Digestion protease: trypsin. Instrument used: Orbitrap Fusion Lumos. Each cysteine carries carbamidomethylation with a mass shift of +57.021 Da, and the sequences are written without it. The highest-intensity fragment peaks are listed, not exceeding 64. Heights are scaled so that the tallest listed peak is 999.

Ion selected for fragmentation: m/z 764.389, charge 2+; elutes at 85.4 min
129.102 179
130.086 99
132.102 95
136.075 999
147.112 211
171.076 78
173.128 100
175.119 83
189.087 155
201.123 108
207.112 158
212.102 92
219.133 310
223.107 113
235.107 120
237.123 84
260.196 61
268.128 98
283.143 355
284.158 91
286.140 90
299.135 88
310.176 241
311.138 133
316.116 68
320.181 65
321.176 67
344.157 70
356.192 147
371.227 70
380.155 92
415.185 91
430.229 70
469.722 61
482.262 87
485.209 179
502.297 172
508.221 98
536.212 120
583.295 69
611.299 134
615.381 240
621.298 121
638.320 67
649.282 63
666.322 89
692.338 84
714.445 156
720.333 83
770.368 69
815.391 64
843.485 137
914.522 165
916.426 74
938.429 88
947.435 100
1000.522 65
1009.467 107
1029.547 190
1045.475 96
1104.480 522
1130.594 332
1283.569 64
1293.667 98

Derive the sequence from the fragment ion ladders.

The precursor is at m/z 764.389, its charge is 2+, and its neutral mass is 1526.763 Da.

From a start of water plus a proton (19.018), the y ions read from the C-terminal end:
y1 147.112: +128.094 = K
y2 260.196: +113.084 = L/I
y4 502.297: +242.101 = a gap that could be N + Q
y5 615.381: +113.084 = L/I
y6 714.445: +99.064 = V
y7 843.485: +129.040 = E
y8 914.522: +71.037 = A
y9 1029.547: +115.025 = D
y10 1130.594: +101.047 = T
y11 1293.667: +163.073 = Y
From the final y ion to the whole peptide (MH+): 234.10 = a gap that could be A + Y, or F + S, or H + P

The steps fix [gap 234.10]YTDAEVL[gap 242.101]LK, where a mass stands for residues that they leave open. L = Leu or Ile.

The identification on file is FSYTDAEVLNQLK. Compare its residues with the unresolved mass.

234.10 = FS (calculated 234.100)
242.101 = NQ (calculated 242.102)
Total: 1526.762 Da calculated, 1526.763 Da from the precursor.

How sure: 99%
Matched peaks:
m/z 129.10: y1-H2O
m/z 130.09: y1-NH3
m/z 136.08: imm. Y
m/z 147.11: y1
m/z 207.11: a2
m/z 235.11: b2
m/z 260.20: y2
m/z 316.12: int DAE
m/z 356.19: int LNQ
m/z 371.23: y3-NH3
m/z 380.16: b3-H2O
m/z 502.30: y4
m/z 615.38: y5
m/z 714.45: y6
m/z 843.49: y7
m/z 914.52: y8
m/z 1029.55: y9
m/z 1130.59: y10
m/z 1293.67: y11